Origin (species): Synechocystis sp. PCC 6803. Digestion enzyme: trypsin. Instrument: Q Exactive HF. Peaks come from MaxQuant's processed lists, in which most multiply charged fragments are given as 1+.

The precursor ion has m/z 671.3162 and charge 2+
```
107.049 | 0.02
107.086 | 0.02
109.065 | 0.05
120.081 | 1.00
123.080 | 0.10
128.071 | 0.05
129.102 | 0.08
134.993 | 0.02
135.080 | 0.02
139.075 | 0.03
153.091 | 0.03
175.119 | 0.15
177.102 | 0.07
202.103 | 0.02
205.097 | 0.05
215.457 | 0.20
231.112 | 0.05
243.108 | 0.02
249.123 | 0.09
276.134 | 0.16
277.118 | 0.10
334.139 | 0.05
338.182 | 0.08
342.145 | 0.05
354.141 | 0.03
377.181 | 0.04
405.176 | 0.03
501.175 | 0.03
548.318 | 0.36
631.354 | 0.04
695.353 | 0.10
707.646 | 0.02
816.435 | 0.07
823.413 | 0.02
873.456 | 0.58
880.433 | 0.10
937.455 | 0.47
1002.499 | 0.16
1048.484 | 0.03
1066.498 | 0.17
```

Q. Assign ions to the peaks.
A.
175.12	y1 +R
338.18	y2 +Y
548.32	y4 +PL
695.35	y5 +M(ox)
823.41	y6 +Q
880.43	y7 +G
937.46	y8 +G
1066.50	y9 +E
276.13	b3 +AGF
405.18	b4 +E
631.35	y5-CH4SO
816.44	y7-CH4SO
873.46	y8-CH4SO
1002.50	y9-CH4SO
1048.48	y9-H2O
377.18	a4
177.10	int GF-CO
205.10	int GF
243.11	int GGQ
249.12	int FE-CO
277.12	int FE
334.14	int GFE
120.08	F immonium

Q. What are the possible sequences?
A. AGFEGGQM(ox)PLYR [near certain]

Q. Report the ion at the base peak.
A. The annotation at m/z 120.081 is F immonium, which stands for the immonium ion of phenylalanine.

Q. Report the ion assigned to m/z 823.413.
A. The peak at m/z 823.413 belongs to y6, i.e. the last 6 residues (QMPLYR), charge 1+.

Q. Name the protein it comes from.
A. Large ribosomal subunit protein uL15 (rplO, P73303), residues 48 to 59.